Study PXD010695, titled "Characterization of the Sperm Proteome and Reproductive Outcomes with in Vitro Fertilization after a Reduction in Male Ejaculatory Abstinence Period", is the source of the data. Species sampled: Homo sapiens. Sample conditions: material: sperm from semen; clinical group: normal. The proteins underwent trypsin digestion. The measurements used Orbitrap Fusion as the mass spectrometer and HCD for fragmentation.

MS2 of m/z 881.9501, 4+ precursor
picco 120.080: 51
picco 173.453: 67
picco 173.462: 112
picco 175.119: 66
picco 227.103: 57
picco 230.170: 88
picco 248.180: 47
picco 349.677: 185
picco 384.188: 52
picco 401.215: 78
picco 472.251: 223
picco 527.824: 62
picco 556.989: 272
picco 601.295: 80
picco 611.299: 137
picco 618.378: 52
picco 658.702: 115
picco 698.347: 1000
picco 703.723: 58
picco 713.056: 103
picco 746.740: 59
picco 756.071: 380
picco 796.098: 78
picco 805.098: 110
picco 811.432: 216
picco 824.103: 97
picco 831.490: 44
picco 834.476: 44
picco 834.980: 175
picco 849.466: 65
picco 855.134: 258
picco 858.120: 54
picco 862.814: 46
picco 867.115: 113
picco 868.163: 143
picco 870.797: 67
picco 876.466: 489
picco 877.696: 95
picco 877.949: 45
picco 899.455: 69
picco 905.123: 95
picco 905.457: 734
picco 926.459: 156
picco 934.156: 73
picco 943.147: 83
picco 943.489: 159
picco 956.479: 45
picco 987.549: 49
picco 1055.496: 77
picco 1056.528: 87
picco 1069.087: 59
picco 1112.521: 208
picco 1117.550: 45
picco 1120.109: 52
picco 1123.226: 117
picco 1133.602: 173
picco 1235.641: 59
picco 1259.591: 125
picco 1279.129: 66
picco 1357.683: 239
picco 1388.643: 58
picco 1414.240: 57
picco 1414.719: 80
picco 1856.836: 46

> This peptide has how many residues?
The peptide has 24 residues.

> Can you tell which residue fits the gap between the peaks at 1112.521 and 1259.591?
The residue matching the gap of 147.070 is phenylalanine (F), residue mass 147.068.

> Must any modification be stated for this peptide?
Yes, a TMT 6/10/11-plex tag on the N-terminus, a TMT 6/10/11-plex tag on K5 and a TMT 6/10/11-plex tag on K6.

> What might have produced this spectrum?
1. [TMT6plex]-EHDVK[TMT6plex]K[TMT6plex]EDGTFYEFGEDIPEAPER: 99%

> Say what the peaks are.
175.119 is y1, 401.215 is y3, 472.251 is y4, 601.295 is y5, 698.347 is y6, 349.677 is y6++, 811.432 is y7, 926.459 is y8, 1055.496 is y9, 1112.521 is y10, 1259.591 is y11, 1388.643 is y12, 1856.836 is y16, 611.299 is b3, 834.980 is b8++, 556.989 is b8+++, 987.549 is b11++, 658.702 is b11+++, 1069.087 is b12++, 713.056 is b12+++, 1133.602 is b13++, 756.071 is b13+++, 805.098 is b14+++, 1235.641 is b15++, 824.103 is b15+++, 867.115 is b16+++, 1357.683 is b17++, 905.457 is b17+++, 943.147 is b18+++, 384.188 is y3-NH3, 877.696 is p-NH3++++, 227.103 is int(PE), 120.080 is immonium F, 230.170 is tag ion, 877.949 is p-NH3++++ M+1, 943.489 is b18+++ M+1

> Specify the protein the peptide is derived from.
Asparagine--tRNA ligase, cytoplasmic (NARS1, O43776), residues 402 to 425.

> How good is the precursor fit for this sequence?
The calculated m/z equals 881.9502; accordingly, the error equals -0.1 ppm.

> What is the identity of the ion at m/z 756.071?
The signal at m/z 756.071 is annotated b13+++: the first 13 residues (EHDVKKEDGTFYE), charge 3+.